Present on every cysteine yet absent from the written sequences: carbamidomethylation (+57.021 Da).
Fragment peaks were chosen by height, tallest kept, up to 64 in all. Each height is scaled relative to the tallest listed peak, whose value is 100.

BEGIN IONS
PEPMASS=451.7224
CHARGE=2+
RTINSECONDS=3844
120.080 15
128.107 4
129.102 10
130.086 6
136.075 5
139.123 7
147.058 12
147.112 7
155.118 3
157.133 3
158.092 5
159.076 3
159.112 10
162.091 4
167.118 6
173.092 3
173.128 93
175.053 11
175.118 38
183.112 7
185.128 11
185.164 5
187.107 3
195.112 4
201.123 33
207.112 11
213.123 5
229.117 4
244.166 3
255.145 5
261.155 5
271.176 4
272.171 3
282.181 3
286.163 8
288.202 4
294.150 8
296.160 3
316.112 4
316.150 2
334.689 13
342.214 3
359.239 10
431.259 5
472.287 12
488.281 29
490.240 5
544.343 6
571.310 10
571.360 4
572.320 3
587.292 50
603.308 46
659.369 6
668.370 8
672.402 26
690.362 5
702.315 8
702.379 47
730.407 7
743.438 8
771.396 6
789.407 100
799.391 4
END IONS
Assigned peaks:
ion	m/z
y1-NH3	158.092
a2	173.128
y1	175.118
b2-H2O	183.112
b2	201.123
y4++	294.150
b3	316.150
y3	490.240
y4	587.292
y5	702.315
Candidates, best first:
#1 SIDPWER 98%
Mods: none; Share of listed intensity explained: 31%; Backbone bonds with an ion: 4 of 6; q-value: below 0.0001; Source protein: Dual specificity protein kinase TTK (TTK, P33981); Neutral mass: 901.430 Da; Order taken from the database: S1-I2, W5-E6

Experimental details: The analysed material came from Homo sapiens. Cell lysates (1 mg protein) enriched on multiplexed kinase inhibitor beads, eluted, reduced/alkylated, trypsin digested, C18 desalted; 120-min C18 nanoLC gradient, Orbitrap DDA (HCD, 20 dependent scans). The sample: strain: MOLM-14; material: cells; genotype: NRAS G12C; extract: multiplexed kinase inhibitor bead enrichment. The peptides result from digestion with trypsin. Fragmentation: HCD; instrument: Q Exactive HF.